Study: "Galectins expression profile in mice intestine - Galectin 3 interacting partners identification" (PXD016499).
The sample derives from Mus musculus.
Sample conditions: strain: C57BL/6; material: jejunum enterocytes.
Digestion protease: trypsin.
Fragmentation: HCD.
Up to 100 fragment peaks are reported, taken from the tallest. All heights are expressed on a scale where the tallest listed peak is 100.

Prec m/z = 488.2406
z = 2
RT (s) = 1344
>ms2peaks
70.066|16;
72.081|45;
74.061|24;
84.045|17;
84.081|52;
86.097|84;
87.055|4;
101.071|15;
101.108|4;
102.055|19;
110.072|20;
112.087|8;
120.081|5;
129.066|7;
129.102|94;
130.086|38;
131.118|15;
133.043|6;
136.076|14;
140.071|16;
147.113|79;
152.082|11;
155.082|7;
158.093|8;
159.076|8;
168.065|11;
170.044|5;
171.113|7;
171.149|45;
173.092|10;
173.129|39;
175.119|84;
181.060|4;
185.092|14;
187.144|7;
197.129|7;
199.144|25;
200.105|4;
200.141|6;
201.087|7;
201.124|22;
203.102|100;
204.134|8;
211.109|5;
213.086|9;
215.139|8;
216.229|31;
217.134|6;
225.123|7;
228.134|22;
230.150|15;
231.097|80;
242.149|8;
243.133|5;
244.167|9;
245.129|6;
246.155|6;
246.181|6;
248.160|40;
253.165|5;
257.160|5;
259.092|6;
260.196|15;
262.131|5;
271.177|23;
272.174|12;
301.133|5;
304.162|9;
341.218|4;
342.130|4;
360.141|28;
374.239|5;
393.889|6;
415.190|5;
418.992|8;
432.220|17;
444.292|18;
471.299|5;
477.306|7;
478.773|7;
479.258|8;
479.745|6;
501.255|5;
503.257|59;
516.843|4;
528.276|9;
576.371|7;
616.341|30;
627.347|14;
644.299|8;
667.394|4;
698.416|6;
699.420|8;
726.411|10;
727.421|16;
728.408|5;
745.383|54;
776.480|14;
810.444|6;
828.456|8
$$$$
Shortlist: {"TEEIAQER": 0.99}
Mods: none
Calculated monoisotopic mass: 974.4669 Da
Precursor mass error: -0.2 ppm
Matched intensity: 37%
Backbone bonds with an ion: 6 of 7
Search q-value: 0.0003
Organism: Mus musculus
Residues the ladder does not order: T1-E2
Identified fragments:
m/z 203.10: a2+
m/z 86.10: imm. L/I
m/z 175.12: y1+
m/z 231.10: b2+
m/z 503.26: y4+
m/z 745.38: y6+
m/z 616.34: y5+
m/z 360.14: b3+
m/z 74.06: a1+
m/z 102.06: imm. E
m/z 84.05: imm. E-H2O
m/z 432.22: y3+
m/z 101.07: imm. Q
m/z 304.16: y2+
m/z 213.09: b2-H2O+
m/z 158.09: y1-NH3+
m/z 112.09: imm. R-NH3
m/z 415.19: y3-NH3+
m/z 342.13: b3-H2O+